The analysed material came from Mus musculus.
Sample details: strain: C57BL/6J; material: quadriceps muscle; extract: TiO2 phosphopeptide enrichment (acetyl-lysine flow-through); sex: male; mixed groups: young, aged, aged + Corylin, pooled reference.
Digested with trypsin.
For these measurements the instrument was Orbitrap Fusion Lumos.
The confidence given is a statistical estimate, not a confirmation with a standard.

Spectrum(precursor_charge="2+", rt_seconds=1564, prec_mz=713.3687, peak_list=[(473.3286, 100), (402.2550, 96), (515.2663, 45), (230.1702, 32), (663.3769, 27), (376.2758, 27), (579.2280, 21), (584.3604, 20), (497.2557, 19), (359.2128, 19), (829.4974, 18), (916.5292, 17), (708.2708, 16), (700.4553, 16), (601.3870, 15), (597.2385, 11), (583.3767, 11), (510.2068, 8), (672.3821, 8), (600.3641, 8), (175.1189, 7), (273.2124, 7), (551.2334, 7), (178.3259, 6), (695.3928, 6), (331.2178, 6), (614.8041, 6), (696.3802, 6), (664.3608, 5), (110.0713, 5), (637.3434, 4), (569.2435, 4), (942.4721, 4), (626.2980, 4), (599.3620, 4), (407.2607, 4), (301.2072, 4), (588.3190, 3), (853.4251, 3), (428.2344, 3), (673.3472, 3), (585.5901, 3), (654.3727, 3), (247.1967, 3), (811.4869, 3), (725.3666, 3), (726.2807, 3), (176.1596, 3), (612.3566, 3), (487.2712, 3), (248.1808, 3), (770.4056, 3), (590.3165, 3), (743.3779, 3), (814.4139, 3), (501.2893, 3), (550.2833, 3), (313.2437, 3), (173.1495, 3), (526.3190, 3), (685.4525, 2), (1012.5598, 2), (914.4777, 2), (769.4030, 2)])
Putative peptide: (+229.16)-EC(+47.98)SEVQPK(+229.16)
Match confidence: fairly confident
Not ruled out: -
Calculated mass: 1424.7223 Da | Mass error: +0.4 ppm | Cleavages seen: 7 of 7 | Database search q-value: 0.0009 | Source protein: NADH dehydrogenase [ubiquinone] 1 alpha subcomplex subunit 2 (Ndufa2, Q9CQ75)
Marked peaks: 230.1702: cleaved tag; 331.2178: a1; 359.2128: b1; 376.2758: y1; 473.3286: y2; 510.2068: b2; 569.2435: a3; 579.2280: b3-H2O; 583.3767: y3-H2O; 584.3604: y3-NH3; 597.2385: b3; 601.3870: y3; 700.4553: y4; 708.2708: b4-H2O; 726.2807: b4; 811.4869: y5-H2O; 829.4974: y5; 916.5292: y6